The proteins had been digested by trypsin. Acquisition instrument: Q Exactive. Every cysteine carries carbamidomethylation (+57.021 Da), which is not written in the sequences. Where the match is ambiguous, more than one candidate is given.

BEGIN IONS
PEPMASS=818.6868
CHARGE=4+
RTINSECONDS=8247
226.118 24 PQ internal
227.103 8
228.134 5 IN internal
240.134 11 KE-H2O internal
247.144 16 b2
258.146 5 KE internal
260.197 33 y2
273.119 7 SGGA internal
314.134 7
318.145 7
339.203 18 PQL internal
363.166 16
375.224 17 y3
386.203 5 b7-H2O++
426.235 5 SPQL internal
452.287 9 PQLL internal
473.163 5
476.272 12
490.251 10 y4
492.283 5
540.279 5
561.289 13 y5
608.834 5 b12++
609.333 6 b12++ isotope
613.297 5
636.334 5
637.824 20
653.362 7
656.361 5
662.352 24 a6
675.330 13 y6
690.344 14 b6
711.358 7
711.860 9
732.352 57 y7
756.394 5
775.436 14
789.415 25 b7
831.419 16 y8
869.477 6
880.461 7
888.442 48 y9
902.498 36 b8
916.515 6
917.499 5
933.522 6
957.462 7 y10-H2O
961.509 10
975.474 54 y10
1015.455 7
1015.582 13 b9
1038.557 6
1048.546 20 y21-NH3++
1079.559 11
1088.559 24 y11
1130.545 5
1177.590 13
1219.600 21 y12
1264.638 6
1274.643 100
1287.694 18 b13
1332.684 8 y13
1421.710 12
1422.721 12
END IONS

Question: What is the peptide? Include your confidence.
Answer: VFADKEVILSGGAINSPQLLMLSGVGNADDLK
Posterior probability: 99%

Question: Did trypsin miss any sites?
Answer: missed=1; after K5.

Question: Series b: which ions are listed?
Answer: b2, b6, b7, b8, b9, b12 and b13.

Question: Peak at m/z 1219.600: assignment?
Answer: The annotation at m/z 1219.600 is y12, which stands for the last 12 residues (MLSGVGNADDLK), charge 1+.

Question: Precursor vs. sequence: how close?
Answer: Compared with the calculated m/z (818.6865), the error amounts to +0.3 ppm.